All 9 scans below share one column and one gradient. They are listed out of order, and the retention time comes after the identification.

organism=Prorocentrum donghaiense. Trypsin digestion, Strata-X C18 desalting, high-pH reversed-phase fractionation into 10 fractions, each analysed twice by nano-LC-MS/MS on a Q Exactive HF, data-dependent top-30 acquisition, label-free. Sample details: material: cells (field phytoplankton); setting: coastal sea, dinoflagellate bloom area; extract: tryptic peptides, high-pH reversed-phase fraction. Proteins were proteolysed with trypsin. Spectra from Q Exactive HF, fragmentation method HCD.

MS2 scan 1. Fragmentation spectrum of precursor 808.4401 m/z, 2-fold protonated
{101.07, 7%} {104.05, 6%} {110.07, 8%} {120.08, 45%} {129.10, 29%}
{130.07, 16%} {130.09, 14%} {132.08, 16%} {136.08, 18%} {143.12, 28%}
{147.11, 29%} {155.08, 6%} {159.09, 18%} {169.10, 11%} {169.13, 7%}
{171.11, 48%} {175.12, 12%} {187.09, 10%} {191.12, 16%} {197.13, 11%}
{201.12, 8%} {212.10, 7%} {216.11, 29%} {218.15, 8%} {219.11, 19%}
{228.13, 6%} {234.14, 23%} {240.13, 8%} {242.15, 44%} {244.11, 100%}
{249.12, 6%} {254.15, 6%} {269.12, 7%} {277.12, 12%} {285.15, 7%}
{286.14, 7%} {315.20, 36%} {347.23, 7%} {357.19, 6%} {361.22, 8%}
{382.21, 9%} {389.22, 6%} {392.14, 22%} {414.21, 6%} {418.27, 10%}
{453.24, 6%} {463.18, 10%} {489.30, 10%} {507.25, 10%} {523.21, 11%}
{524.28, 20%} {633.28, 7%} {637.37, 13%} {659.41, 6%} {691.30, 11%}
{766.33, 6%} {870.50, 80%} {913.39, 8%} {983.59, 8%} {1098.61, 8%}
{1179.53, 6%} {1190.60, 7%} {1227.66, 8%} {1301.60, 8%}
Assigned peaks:
120.08 imm. F
129.10 y1-H2O
130.09 y1-NH3
143.12 a2
147.11 y1
171.11 b2
234.14 y2
242.15 b3
269.12 internal PNG
285.15 internal NGL
347.23 y3
361.22 a4
382.21 internal IPNG
389.22 b4
392.14 internal FED
418.27 y4
453.24 internal PNGLA
463.18 internal AFED
489.30 y5
524.28 internal PNGLAA
659.41 y7
870.50 y9
983.59 y10
1098.61 y11
1227.66 y12
Plausible peptides: {"GLAFEDIPNGLAAISK": "99%"}
RT: 49.0 min

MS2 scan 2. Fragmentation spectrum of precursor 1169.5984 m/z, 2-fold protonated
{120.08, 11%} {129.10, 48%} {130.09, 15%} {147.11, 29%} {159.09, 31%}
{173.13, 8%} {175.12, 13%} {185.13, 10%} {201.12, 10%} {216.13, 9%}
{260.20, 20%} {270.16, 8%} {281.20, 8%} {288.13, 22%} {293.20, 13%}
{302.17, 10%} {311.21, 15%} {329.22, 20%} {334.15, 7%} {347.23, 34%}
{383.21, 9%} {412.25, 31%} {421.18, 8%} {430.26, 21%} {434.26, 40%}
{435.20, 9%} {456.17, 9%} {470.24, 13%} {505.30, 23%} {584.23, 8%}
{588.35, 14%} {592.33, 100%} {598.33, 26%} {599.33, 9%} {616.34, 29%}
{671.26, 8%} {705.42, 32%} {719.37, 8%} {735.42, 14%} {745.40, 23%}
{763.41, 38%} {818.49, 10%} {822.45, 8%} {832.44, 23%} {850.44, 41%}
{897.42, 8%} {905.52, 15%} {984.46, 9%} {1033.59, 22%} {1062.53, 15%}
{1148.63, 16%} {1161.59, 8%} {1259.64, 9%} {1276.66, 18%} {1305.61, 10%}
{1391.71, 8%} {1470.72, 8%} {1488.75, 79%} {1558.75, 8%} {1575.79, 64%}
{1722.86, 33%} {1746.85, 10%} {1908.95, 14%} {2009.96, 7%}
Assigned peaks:
120.08 imm. F
129.10 y1-H2O
130.09 y1-NH3
147.11 y1
159.09 imm. W
173.13 internal SL-CO
201.12 internal SL
216.13 b2
260.20 y2
288.13 internal TW
302.17 internal SLT
311.21 b3-H2O
329.22 b3
334.15 internal WF
347.23 y3
412.25 b4-H2O
421.18 internal WFS
430.26 b4
434.26 y4
435.20 internal TWF
456.17 internal PDQD
505.30 y5
584.23 internal PDQDQ
588.35 a5
592.33 y6
598.33 b5-H2O
616.34 b5
671.26 internal PDQDQS
705.42 y7
735.42 a6
745.40 b6-H2O
763.41 b6
818.49 y8
822.45 a7
832.44 b7-H2O
850.44 b7
905.52 y9
1033.59 y10
1062.53 b9
1148.63 y11
1259.64 y12-NH3
1276.66 y12
1305.61 b11
1391.71 y13
1488.75 y14
1558.75 y15-NH3
1575.79 y15
1722.86 y16
1746.85 b15
2009.96 y18
Plausible peptides: {"KSLTWFSPDQDQSLISASSLK": "99%"}
RT: 44.4 min

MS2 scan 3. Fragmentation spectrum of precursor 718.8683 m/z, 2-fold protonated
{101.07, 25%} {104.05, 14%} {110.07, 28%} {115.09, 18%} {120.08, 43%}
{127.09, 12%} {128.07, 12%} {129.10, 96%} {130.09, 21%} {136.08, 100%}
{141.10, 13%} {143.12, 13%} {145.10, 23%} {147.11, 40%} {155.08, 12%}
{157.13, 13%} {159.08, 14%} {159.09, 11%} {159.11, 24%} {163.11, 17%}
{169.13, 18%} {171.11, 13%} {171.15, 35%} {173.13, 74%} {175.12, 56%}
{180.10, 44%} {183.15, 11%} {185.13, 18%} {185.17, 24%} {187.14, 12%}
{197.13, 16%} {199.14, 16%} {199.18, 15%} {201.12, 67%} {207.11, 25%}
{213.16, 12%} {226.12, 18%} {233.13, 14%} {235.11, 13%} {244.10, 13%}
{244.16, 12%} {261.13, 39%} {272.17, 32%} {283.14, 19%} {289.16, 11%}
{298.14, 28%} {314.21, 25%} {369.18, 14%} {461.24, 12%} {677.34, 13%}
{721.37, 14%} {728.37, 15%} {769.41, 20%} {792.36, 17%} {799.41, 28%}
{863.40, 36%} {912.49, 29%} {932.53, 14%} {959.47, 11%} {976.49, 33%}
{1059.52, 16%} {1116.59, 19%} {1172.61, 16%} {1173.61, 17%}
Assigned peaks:
101.07 imm. Q
104.05 imm. M
173.13 a2
175.12 y1
201.12 b2
289.16 y2
314.21 b3
461.24 b4
677.34 y5
728.37 y6-CH4SO
792.36 y6
799.41 y7-CH4SO
863.40 y7
912.49 y8-CH4SO
959.47 y8-NH3
976.49 y8
1059.52 y9-CH4SO
1172.61 y10-CH4SO
1173.61 y10-CH4SO M+1
Plausible peptides: {"TVLM(ox)LADQM(ox)INR": "99%"}
RT: 34.6 min

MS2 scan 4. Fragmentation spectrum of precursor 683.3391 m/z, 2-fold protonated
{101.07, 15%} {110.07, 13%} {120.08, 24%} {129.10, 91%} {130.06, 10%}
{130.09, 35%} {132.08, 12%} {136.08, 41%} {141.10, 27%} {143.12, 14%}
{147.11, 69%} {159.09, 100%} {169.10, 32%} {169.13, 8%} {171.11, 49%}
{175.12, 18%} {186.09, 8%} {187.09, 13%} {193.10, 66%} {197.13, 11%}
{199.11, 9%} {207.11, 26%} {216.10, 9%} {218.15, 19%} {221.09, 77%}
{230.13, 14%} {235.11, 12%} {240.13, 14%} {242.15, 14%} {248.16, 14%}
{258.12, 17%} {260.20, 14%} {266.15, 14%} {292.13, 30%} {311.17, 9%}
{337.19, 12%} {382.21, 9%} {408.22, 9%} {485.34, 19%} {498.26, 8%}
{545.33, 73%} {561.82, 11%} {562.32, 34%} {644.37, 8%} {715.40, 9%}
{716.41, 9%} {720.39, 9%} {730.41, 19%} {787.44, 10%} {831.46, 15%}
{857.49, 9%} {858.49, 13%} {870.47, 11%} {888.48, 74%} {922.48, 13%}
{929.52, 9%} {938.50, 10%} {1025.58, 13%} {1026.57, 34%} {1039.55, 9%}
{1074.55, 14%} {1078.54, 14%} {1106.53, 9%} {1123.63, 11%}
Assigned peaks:
101.07 imm. Q
129.10 y1-H2O
130.09 y1-NH3
136.08 imm. Y
147.11 y1
159.09 imm. W
186.09 internal GQ
193.10 a2
207.11 internal YA-CO
216.10 internal GTG
221.09 b2
230.13 internal AW-CO
235.11 internal YA
248.16 y2
258.12 internal AW
292.13 b3
545.33 y5
730.41 y7
831.46 y8
870.47 y9-H2O
888.48 y9
1074.55 y10
Plausible peptides: {"GYAWGTGQPSLTK": "90%"}
RT: 32.1 min

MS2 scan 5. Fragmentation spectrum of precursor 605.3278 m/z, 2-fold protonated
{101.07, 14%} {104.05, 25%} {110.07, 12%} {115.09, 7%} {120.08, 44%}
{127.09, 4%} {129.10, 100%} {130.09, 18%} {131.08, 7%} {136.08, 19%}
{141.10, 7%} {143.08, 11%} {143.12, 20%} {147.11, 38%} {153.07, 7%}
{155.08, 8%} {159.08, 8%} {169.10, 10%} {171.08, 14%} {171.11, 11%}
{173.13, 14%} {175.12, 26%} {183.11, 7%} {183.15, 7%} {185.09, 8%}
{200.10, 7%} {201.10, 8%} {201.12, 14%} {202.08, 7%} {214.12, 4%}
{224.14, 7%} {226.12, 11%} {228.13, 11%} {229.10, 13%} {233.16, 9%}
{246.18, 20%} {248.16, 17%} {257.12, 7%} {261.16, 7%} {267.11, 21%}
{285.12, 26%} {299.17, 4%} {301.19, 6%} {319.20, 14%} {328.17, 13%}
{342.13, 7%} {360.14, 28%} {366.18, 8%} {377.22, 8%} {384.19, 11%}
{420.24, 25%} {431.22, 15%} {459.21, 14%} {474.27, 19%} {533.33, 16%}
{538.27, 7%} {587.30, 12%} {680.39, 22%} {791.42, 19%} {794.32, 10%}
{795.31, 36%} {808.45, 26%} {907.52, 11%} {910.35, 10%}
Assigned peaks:
101.07 imm. Q
120.08 imm. F
129.10 y1-H2O
130.09 y1-NH3
147.11 y1
202.08 b3
248.16 y2
285.12 b4-H2O
301.19 y3-H2O
319.20 y3
384.19 b5-H2O
420.24 y4
533.33 y5
680.39 y6
791.42 y7-NH3
808.45 y7
907.52 y8
Plausible peptides: {"GGSTVQFITATK": "99%"}
RT: 28.9 min

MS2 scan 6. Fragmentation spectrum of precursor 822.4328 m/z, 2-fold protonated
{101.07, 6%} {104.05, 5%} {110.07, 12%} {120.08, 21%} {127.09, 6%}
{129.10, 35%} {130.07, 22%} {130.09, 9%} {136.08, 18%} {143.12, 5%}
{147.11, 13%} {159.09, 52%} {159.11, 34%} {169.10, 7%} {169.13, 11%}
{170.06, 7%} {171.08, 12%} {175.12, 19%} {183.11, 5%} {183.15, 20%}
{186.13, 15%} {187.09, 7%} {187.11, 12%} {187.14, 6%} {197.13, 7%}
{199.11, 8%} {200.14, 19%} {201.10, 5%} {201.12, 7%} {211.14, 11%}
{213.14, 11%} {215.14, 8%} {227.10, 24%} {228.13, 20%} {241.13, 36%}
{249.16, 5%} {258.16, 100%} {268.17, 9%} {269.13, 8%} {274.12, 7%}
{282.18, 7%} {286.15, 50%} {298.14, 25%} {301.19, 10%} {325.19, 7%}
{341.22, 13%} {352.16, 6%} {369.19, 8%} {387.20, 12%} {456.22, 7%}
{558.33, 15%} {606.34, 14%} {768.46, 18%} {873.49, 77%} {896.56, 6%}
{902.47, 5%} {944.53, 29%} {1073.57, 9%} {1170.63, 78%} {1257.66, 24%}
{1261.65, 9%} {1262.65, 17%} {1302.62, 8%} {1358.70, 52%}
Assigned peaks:
120.08 imm. F
159.09 imm. W
169.10 internal AP
175.12 y1
183.11 internal VT-H2O
199.11 internal PE-CO
201.12 internal VT
227.10 internal PE
258.16 a2
268.17 internal PAV
286.15 b2
298.14 internal PEA
369.19 b3-H2O
387.20 b3
456.22 b4-H2O
606.34 y5
873.49 y8
944.53 y9
1073.57 y10
1170.63 y11
1257.66 y12
1358.70 y13
Plausible peptides: {"WVTSPEAPAVFNGLR": "99%"}
RT: 42.8 min

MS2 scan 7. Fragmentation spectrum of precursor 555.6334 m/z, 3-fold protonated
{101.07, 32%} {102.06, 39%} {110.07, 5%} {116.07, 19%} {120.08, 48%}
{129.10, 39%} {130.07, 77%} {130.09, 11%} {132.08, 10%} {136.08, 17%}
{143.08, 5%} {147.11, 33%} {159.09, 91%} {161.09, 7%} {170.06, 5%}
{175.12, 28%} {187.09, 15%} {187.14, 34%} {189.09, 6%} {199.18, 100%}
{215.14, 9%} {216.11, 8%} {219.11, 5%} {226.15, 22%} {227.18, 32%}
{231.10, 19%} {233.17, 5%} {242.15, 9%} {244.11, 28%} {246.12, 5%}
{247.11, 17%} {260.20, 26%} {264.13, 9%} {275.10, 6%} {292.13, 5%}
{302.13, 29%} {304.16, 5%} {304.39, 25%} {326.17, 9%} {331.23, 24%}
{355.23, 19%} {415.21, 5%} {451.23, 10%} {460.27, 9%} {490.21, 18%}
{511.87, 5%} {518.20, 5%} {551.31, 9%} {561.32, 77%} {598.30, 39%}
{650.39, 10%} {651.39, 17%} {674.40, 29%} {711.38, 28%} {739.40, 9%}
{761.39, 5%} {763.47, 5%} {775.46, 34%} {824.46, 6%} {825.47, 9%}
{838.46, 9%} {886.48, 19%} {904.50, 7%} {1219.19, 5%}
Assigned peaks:
101.07 imm. Q
102.06 imm. E
129.10 y1-H2O
130.09 y1-NH3
136.08 imm. Y
147.11 y1
159.09 imm. W
187.14 internal TI-CO
199.18 a2
215.14 internal TI
216.11 internal GW-CO
227.18 b2
231.10 internal ET
242.15 internal IQ
244.11 internal GW
260.20 y2
264.13 internal QY-CO
292.13 internal QY
302.13 internal TEA
331.23 y3
355.23 b3
460.27 y4
561.32 y5
674.40 y6
761.39 b6
775.46 y7
886.48 y8-H2O
904.50 y8
Plausible peptides: {"LIQYGWETITEALK": "99%"}
RT: 53.1 min

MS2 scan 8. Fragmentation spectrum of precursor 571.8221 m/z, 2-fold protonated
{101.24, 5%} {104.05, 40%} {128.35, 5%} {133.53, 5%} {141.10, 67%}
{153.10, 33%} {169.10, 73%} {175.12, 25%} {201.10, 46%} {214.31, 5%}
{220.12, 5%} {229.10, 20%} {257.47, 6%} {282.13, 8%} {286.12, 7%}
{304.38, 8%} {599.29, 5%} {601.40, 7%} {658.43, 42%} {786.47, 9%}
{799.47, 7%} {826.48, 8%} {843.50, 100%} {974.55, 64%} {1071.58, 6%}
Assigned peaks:
104.05 imm. M
141.10 a2
169.10 b2
175.12 y1
201.10 internal PM-CO
229.10 internal PM
282.13 b3-H2O
286.12 internal PMG
601.40 y5
658.43 y6
826.48 y8-NH3
843.50 y8
974.55 y9
Plausible peptides: {"APMGQGTVLLR": "99%"}
RT: 30.4 min

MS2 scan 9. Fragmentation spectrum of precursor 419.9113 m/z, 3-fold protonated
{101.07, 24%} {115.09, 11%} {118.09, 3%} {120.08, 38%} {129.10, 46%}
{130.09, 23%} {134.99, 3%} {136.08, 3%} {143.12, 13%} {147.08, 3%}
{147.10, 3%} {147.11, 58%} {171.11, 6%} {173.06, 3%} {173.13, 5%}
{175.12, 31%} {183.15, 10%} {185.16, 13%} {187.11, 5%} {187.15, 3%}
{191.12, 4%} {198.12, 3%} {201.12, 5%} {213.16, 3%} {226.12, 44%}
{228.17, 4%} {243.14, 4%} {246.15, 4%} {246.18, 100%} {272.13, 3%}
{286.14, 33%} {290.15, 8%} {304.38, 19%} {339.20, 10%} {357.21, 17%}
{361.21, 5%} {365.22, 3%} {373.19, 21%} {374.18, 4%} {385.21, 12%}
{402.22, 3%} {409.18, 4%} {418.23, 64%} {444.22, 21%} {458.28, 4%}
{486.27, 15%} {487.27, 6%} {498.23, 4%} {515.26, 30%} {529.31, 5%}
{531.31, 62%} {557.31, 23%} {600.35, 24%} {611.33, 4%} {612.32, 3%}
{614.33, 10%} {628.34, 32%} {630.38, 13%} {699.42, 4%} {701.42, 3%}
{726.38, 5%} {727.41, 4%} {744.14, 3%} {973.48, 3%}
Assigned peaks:
101.07 imm. Q
120.08 imm. F
129.10 y1-H2O
130.09 y1-NH3
143.12 internal AV-CO
147.11 y1
171.11 internal AV
173.06 internal GD
183.15 a2
185.16 internal VL-CO
198.12 internal PQ-CO
213.16 internal VL
226.12 internal PQ
228.17 y2-H2O
246.18 y2
286.14 internal LGD
290.15 internal FAA
339.20 b3
361.21 y3
373.19 internal PQF
385.21 internal VLGD
418.23 y4
444.22 internal PQFA
458.28 a4
486.27 b4
515.26 internal PQFAA
529.31 a5
531.31 y5
557.31 b5
600.35 a6
614.33 internal PQFAAV
628.34 b6
630.38 y6
699.42 a7
701.42 y7
727.41 b7
Plausible peptides: {"LPQFAAVLGDVK": "99%"}
RT: 46.2 min